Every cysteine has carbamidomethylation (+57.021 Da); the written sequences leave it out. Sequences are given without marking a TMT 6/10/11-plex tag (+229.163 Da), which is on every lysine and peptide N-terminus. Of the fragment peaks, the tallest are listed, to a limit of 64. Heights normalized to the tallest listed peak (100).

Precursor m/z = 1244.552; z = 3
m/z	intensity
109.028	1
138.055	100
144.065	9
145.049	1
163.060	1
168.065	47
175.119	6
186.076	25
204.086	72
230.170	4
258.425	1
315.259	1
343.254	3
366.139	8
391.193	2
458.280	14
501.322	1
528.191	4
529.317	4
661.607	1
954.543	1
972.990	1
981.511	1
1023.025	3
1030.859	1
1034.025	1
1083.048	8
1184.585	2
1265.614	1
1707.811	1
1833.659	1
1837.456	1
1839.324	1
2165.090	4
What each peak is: oxonium HexNAc fragment at 138.055, oxonium HexNAc at 204.086, oxonium HexNAc-2H2O at 168.065, oxonium HexNAc-H2O at 186.076, b2 at 458.280, oxonium HexNAc fragment at 144.065, Y1(2+) at 1083.048, oxonium HexHexNAc at 366.139, y1 at 175.119, b3 at 529.317, cleaved tag at 230.170, Y1 at 2165.090, oxonium Hex2HexNAc at 528.191, b1 at 343.254, Y2(2+) at 1184.585, y3 at 391.193, a1 at 315.259, Y3(2+) at 1265.614, Y0(2+) at 981.511, b7 at 954.543, a3 at 501.322
Putative peptide: LDAPTNLQFVNETDR with an N-glycan of about 1769 Da, composition not settled, taking the precursor as the M+1 isotope peak (strong)

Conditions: Organism of origin: Mus musculus. The sample was digested using trypsin. The instrument was Q Exactive, and the fragmentation method was HCD.